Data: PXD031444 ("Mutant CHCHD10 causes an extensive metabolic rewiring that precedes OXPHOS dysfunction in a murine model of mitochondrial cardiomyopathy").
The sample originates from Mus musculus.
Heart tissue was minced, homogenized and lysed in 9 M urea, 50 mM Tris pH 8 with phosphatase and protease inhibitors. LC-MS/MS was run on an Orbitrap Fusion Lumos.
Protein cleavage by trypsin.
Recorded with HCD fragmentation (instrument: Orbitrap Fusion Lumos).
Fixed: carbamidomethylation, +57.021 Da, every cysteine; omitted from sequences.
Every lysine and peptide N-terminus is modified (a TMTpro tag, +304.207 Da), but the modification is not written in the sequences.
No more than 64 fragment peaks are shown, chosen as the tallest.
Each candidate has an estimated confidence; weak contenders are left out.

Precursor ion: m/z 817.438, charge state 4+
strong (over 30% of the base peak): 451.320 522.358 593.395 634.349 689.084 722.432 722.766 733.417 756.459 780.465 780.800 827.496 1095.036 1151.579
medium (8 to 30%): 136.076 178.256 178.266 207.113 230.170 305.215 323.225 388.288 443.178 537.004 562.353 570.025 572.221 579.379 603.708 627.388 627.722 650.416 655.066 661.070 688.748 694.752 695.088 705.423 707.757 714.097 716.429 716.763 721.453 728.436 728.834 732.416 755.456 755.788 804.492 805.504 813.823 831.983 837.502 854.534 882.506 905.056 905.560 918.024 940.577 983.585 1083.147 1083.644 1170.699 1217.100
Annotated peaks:
y1 +K: 451.320
y2 +Q: 579.379
y3 +A: 650.416
y4 +A: 721.453
y12^2+: 831.983
y13^2+ +T: 882.506
y14^2+ +A: 918.024
b5: 634.349
b6 +V: 733.417
b19^2+: 1095.036
b20^2+ +I: 1151.579
b21^2+ +M: 1217.100
y2-NH3: 562.353
a6: 705.423
int. PTDE: 443.178
int. PTDEE: 572.221
cleaved tag: 305.215
Candidate: ASGGGVPTDEEQATGLEREIMIAAQK [high]
Modified residues: only the fixed ones
Backbone bonds with an ion: 12 of 25
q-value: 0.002